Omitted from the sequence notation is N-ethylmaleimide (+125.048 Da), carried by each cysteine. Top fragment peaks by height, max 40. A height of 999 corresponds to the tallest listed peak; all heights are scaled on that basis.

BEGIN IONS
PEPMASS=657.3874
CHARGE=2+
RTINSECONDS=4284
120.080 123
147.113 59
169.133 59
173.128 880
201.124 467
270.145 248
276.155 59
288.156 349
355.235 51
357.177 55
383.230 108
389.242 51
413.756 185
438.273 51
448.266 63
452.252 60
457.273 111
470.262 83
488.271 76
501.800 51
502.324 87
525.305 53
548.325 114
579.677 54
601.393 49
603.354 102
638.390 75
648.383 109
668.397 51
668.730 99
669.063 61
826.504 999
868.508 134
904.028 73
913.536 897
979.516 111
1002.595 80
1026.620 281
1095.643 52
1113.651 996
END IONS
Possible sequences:
* SLSLSPQVLIEK 99%
PTMs: none
Molecular formula: C59H104N14O19
Calculated monoisotopic mass: 1312.7602 Da
Precursor mass error: +0.0 ppm
Assigned peaks:
147.113  y1
173.128  a2
201.124  b2
270.145  b3-H2O
276.155  y2
288.156  b3
383.230  b4-H2O
389.242  y3
413.756  y7++
438.273  internal PQVL
448.266  y8-H2O++
457.273  y8++
470.262  b5-H2O
488.271  b5
502.324  y4
548.325  y10-H2O++
601.393  y5
648.383  precursor-H2O++
826.504  y7
913.536  y8
1026.620  y9
1095.643  y10-H2O
1113.651  y10

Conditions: Species in the dataset: Yarrowia lipolytica and Rhodotorula toruloides. Experimental condition: strain: IFO0880; material: cells; method: label-free data-dependent acquisition, Orbitrap Fusion Lumos. Proteins were digested with trypsin. MS2 fragmentation method: HCD.